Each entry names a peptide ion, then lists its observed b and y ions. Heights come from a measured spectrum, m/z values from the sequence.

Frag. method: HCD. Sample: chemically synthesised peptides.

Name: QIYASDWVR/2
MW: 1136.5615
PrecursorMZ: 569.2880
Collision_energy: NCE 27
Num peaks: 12
175.119 10 y1
242.150 13 b2
274.187 3 y2
367.185 1 y6^2
405.213 3 b3
448.717 10 y7^2
460.267 15 y3
575.294 13 y4
662.326 59 y5
733.363 49 y6
896.426 100 y7
1009.510 4 y8

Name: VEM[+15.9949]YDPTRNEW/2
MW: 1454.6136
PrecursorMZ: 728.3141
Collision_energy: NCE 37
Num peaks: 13
205.097 4 y1
229.118 20 b2
334.140 1 y2
376.154 10 b3
401.696 1 y6^2
604.284 4 y4
654.244 1 b5
705.331 3 y5
802.384 100 y6
917.411 10 y7
1008.445 1 b8
1080.474 12 y8
1227.510 2 y9

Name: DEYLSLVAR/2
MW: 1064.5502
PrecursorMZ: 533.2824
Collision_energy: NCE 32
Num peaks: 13
175.119 8 y1
245.077 62 b2
246.156 7 y2
345.224 11 y3
408.140 21 b3
411.248 1 y7^2
458.309 15 y4
475.769 1 y8^2
521.224 2 b4
545.341 100 y5
608.256 1 b5
658.425 63 y6
821.488 52 y7